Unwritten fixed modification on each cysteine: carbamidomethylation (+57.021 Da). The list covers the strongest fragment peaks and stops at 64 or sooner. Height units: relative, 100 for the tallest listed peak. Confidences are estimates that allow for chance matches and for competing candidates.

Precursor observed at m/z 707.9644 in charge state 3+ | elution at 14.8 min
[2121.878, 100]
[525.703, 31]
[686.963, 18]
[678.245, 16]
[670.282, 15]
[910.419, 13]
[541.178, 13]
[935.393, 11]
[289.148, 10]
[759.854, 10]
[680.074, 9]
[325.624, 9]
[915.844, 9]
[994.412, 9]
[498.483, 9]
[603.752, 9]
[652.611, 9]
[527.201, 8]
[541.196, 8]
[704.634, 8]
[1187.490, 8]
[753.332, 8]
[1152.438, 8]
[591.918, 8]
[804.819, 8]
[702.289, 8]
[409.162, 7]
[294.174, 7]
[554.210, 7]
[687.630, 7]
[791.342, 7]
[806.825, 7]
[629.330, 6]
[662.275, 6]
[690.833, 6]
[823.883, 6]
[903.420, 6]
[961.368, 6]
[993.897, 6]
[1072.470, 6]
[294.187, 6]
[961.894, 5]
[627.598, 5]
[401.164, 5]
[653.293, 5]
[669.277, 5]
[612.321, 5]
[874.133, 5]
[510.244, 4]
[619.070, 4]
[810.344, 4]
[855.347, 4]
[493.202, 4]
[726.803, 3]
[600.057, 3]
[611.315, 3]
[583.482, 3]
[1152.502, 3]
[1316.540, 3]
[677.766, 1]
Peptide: HDCQHKEDVGVM[Oxidation]CSEFK
P(correct): 0.99
Mods: oxidation on M12 | Monoisotopic mass: 2120.8714 Da | Share of listed intensity explained: 50% | Backbone bonds with an ion: 11 of 16 | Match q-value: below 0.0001
Identified fragments: 294.174 -> y2 | 401.164 -> internal-EDVG | 409.162 -> y6²⁺ | 510.244 -> y4 | 525.703 -> b8²⁺ | 541.178 -> b4 | 603.752 -> b10²⁺ | 653.293 -> b11²⁺ | 662.275 -> y16³⁺ | 670.282 -> y5 | 678.245 -> b5 | 702.289 -> precursor-NH3³⁺ | 726.803 -> b12²⁺ | 791.342 -> y13²⁺ | 806.825 -> b13²⁺ | 935.393 -> b7 | 1072.470 -> y9 | 1187.490 -> y10 | 1316.540 -> y11 | 2121.878 -> precursor

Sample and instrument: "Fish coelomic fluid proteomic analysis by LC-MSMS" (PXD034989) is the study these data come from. Proteins were proteolysed with trypsin. Spectra were acquired on timsTOF Pro.